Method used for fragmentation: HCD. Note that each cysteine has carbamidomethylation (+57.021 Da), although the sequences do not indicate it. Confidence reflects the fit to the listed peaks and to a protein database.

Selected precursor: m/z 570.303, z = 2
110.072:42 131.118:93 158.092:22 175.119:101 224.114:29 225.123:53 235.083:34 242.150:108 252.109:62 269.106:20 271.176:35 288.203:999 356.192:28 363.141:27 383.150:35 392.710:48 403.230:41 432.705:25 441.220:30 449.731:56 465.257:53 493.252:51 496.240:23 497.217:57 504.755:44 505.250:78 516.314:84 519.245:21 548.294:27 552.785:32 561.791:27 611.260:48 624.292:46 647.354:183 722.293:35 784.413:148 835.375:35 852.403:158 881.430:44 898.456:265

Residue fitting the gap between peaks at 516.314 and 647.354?
Difference 131.040, in line with methionine (M) (residue mass 131.040).

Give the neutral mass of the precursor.
M = (m/z − 1.00728) × 2 = 1138.591 Da.

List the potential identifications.
LQNHMLDLR, 99%

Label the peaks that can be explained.
175.119: y1; 288.203: y2; 403.230: y3; 516.314: y4; 647.354: y5; 784.413: y6; 392.710: y6^2; 898.456: y7; 449.731: y7^2; 242.150: b2; 356.192: b3; 493.252: b4; 624.292: b5; 852.403: b7; 158.092: y1-NH3; 271.176: y2-NH3; 881.430: y7-NH3; 441.220: y7-NH3^2; 504.755: y8-H2O^2; 505.250: y8-NH3^2; 225.123: b2-NH3; 835.375: b7-NH3; 465.257: a4; 561.791: prec-NH3^2; 224.114: int NH-CO; 252.109: int NH; 269.106: int HM; 383.150: int NHM; 497.217: int HMLD; 110.072: imm. H

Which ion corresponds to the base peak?
m/z 288.203, ion y2, the last 2 residues (LR), charge 1+.

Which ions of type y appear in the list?
y1, y2, y3, y4, y5, y6 and y7.

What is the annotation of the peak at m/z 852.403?
Peak m/z 852.403 -> b7: the first 7 residues (LQNHMLD), charge 1+.

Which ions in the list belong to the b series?
b2, b3, b4, b5 and b7.